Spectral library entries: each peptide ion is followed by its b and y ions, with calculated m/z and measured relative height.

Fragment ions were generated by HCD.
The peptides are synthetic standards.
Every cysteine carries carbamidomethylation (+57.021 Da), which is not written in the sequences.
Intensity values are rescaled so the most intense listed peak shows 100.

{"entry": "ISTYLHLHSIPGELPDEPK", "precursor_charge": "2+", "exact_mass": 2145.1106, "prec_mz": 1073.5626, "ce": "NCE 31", "peakList": [[147.113,19,"y1"],[201.123,33,"b2"],[244.166,100,"y2"],[302.171,5,"b3"],[373.208,16,"y3"],[465.234,11,"b4"],[488.235,5,"y4"],[578.318,5,"b5"],[585.288,92,"y5"],[698.372,33,"y6"],[715.377,55,"b6"],[716.378,16,"y13^2"],[724.880,8,"b13^2"],[784.907,12,"y14^2"],[828.461,44,"b7"],[841.449,5,"y15^2"],[884.436,8,"y8"],[951.983,6,"b17^2"],[965.520,31,"b8"],[981.489,100,"y9"],[1017.021,3,"y18^2"],[1052.552,27,"b9"],[1094.573,12,"y10"],[1165.636,38,"b10"],[1181.605,25,"y11"],[1318.664,52,"y12"],[1431.748,17,"y13"],[1448.753,20,"b13"],[1561.837,17,"b14"],[1568.807,12,"y14"],[1773.917,9,"b16"],[1902.960,11,"b17"]]}

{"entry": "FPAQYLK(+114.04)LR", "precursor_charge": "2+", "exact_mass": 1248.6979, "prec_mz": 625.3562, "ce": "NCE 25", "peakList": [[175.119,6,"y1"],[245.128,16,"b2"],[288.203,6,"y2"],[316.166,10,"b3"],[444.224,12,"b4"],[467.777,2,"y6^2"],[503.296,7,"y7^2"],[530.341,14,"y3"],[551.822,100,"y8^2"],[607.287,6,"b5"],[643.425,23,"y4"],[720.372,3,"b6"],[806.488,37,"y5"],[934.547,24,"y6"],[962.509,4,"b7"],[1005.584,41,"y7"],[1075.594,3,"b8"],[1102.637,5,"y8"]]}

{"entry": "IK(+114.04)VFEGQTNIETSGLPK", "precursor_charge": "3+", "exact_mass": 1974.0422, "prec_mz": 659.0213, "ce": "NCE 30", "peakList": [[147.113,7,"y1"],[244.166,74,"y2"],[356.229,13,"b2"],[357.250,3,"y3"],[366.208,3,"b5^2"],[394.719,4,"b6^2"],[414.271,7,"y4"],[422.742,2,"y8^2"],[455.298,13,"b3"],[458.748,7,"b7^2"],[501.303,12,"y5"],[509.272,8,"b8^2"],[530.288,2,"y10^2"],[602.351,49,"y6"],[622.835,5,"b10^2"],[731.409,100,"b5"],[788.430,13,"b6"],[844.477,31,"y8"],[916.489,19,"b7"],[958.520,20,"y9"],[1017.536,4,"b8"],[1059.568,12,"y10"],[1131.579,8,"b9"],[1244.663,1,"b10"]]}

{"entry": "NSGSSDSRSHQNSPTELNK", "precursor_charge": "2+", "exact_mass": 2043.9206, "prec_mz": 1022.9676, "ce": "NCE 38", "peakList": [[147.113,14,"y1"],[202.082,32,"b2"],[261.156,100,"y2"],[374.240,49,"y3"],[503.282,24,"y4"],[572.242,22,"b11^2"],[629.264,20,"b12^2"],[672.780,53,"b13^2"],[701.383,71,"y6"],[749.374,24,"y13^2"],[771.830,22,"b15^2"],[788.415,22,"y7"],[836.351,82,"b16^2"],[878.360,17,"b9"],[949.915,17,"b18^2"],[1015.419,73,"b10"],[1143.477,65,"b11"],[1257.520,44,"b12"],[1344.552,23,"b13"]]}

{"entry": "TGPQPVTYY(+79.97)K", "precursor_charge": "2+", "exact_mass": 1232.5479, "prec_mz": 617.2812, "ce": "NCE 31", "peakList": [[147.113,4,"y1"],[159.076,3,"b2"],[256.129,4,"b3"],[384.188,8,"b4"],[390.142,10,"y2"],[425.691,3,"y6^2"],[538.247,23,"y8^2"],[553.206,9,"y3"],[566.757,4,"y9^2"],[654.253,17,"y4"],[753.322,5,"y5"],[850.375,100,"y6"],[1075.486,3,"y8"]]}

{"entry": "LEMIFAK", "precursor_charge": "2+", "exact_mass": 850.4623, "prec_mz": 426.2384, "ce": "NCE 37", "peakList": [[147.113,63,"y1"],[218.150,80,"y2"],[243.134,39,"b2"],[365.218,100,"y3"],[374.174,27,"b3"],[478.302,22,"y4"],[609.343,24,"y5"],[738.385,14,"y6"]]}

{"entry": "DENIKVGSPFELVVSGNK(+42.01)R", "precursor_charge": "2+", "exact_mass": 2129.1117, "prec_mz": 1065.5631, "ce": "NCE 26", "peakList": [[175.119,4,"y1"],[359.120,56,"b3"],[472.204,36,"b4"],[600.299,6,"b5"],[603.321,19,"y5"],[699.367,61,"b6"],[702.389,15,"y6"],[756.389,6,"b7"],[801.458,9,"y7"],[829.965,40,"y15^2"],[843.421,13,"b8"],[886.507,7,"y16^2"],[914.542,7,"y8"],[943.528,8,"y17^2"],[1008.050,25,"y18^2"],[1287.706,61,"y11"],[1374.738,14,"y12"],[1431.759,100,"y13"],[1530.828,37,"y14"],[1658.922,16,"y15"]]}

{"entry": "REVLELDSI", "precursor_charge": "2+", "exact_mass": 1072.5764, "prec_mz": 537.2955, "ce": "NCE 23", "peakList": [[132.102,33,"y1"],[219.134,66,"y2"],[286.151,2,"b2"],[314.177,2,"b5^2"],[334.161,12,"y3"],[370.719,8,"b6^2"],[385.219,8,"b3"],[428.232,14,"b7^2"],[447.245,7,"y4"],[471.748,21,"b8^2"],[498.303,24,"b4"],[576.288,4,"y5"],[627.346,66,"b5"],[689.372,2,"y6"],[740.430,52,"b6"],[855.457,100,"b7"],[942.489,65,"b8"]]}

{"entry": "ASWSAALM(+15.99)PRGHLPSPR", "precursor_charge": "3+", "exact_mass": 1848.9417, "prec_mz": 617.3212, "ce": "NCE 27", "peakList": [[159.076,5,"b2"],[175.119,2,"y1"],[345.156,3,"b3"],[432.188,3,"b4"],[456.257,4,"y4"],[503.225,1,"b5"],[508.791,10,"y9^2"],[582.309,9,"y10^2"],[638.851,17,"y11^2"],[674.369,38,"y12^2"],[709.888,53,"y13^2"],[753.404,100,"y14^2"],[846.444,22,"y15^2"],[889.960,3,"y16^2"]]}

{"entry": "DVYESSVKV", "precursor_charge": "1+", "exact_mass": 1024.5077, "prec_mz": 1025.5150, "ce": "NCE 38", "peakList": [[215.103,100,"b2"],[246.181,82,"y2"],[345.250,9,"y3"],[378.166,86,"b3"],[432.282,6,"y4"],[507.209,44,"b4"],[519.314,14,"y5"],[594.241,6,"b5"],[648.356,3,"y6"],[681.273,2,"b6"]]}

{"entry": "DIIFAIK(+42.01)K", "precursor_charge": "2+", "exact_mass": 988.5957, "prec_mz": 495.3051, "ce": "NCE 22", "peakList": [[147.113,5,"y1"],[229.118,74,"b2"],[317.218,6,"y2"],[342.202,33,"b3"],[381.250,48,"y6^2"],[430.302,12,"y3"],[489.271,5,"b4"],[501.340,34,"y4"],[560.308,4,"b5"],[648.408,100,"y5"],[673.392,2,"b6"],[761.492,79,"y6"],[843.497,2,"b7"]]}

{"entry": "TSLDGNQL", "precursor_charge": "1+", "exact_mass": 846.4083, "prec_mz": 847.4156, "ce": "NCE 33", "peakList": [[260.160,100,"y2"],[417.198,77,"b4"],[588.262,66,"b6"],[716.321,85,"b7"]]}